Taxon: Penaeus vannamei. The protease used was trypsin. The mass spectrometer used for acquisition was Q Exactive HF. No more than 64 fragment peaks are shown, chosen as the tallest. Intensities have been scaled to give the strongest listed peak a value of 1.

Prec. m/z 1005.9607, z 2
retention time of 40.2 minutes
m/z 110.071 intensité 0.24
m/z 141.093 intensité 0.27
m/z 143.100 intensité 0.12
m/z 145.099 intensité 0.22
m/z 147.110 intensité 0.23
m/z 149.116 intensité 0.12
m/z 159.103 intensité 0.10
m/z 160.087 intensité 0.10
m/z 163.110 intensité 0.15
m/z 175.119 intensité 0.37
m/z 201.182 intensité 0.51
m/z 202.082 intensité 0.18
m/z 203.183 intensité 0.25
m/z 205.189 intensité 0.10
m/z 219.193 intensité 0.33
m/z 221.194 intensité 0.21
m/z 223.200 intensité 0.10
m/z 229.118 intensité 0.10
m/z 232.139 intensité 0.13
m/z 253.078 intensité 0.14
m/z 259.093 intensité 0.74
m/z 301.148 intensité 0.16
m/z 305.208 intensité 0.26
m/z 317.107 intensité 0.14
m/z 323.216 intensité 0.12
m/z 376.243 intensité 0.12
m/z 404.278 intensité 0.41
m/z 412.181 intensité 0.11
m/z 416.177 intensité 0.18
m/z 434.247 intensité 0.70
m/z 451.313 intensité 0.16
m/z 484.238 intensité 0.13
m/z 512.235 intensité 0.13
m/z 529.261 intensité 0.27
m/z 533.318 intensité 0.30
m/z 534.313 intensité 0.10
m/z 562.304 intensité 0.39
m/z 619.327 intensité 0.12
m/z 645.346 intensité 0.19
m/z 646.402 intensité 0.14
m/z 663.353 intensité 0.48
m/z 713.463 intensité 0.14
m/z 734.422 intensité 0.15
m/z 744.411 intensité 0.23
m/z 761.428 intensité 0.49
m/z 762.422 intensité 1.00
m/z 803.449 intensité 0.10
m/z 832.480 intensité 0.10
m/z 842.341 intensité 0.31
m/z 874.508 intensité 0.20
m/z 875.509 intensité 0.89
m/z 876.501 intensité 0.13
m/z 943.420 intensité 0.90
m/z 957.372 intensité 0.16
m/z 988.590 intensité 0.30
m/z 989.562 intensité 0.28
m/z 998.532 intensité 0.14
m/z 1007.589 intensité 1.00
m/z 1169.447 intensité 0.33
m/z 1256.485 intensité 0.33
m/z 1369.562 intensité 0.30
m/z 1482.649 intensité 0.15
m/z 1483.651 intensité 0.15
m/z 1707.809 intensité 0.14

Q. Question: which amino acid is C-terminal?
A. Arginine, R.

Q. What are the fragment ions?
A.
  175.119 y1
  232.139 y2
  842.341 y7
  957.372 y8
  1169.447 y10
  1256.485 y11
  1369.562 y12
  1482.649 y13
  229.118 b2
  529.261 b5
  412.181 b4-H2O
  512.235 b5-NH3
  1483.651 y13 isotope

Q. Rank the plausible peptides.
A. LDSNVILSPDDYAC(+57.02)SEGR
Conf.: 99%